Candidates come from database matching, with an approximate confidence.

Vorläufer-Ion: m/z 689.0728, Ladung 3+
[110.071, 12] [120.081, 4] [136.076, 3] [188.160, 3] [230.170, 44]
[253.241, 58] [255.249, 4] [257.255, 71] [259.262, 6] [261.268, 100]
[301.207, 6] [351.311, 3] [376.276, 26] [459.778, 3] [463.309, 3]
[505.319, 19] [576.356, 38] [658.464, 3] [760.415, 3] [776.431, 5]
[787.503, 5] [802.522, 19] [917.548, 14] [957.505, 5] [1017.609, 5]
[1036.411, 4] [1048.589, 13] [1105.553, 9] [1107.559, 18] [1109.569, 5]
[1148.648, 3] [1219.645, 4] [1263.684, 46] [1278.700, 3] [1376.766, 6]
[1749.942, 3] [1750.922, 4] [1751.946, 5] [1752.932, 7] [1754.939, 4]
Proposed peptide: (+229.16)-AK(+229.16)EMVMDLLAEK(+229.16)
Estimated probability: 0.99
Competing matches: none in contention
Molecular formula: C83[13C]12H164N17[15N]3O25S2 | Monoisotopic mass: 2064.1932 Da | Error: +1.7 ppm | Explained intensity: 43% | Backbone bonds with an ion: 11 of 11 | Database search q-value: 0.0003 | Protein: Far upstream element-binding protein (MGAL_10B027877, A0A8B6FWW3)
Peak assignments: 376.28 (y1) | 505.32 (y2) | 576.36 (y3) | 802.52 (y5) | 917.55 (y6) | 1048.59 (y7) | 1278.70 (y9) | 301.21 (b1) | 658.46 (b2) | 787.50 (b3) | 459.78 (b4²⁺) | 1017.61 (b5) | 1148.65 (b6) | 1263.68 (b7) | 1376.77 (b8) | 230.17 (intact tag)

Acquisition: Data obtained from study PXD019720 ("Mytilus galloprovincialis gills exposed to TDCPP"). The origin of the sample is Mytilus galloprovincialis. Conditions of this sample: run type: fraction series; material: gills; mixed conditions: control, solvent control (acetone) and TDCPP 10 µg/L at 7 and 28 days; extract: high pH reversed-phase peptide fraction; fraction: fraction 6. Protease used: trypsin. Spectra were acquired on LTQ Orbitrap Elite.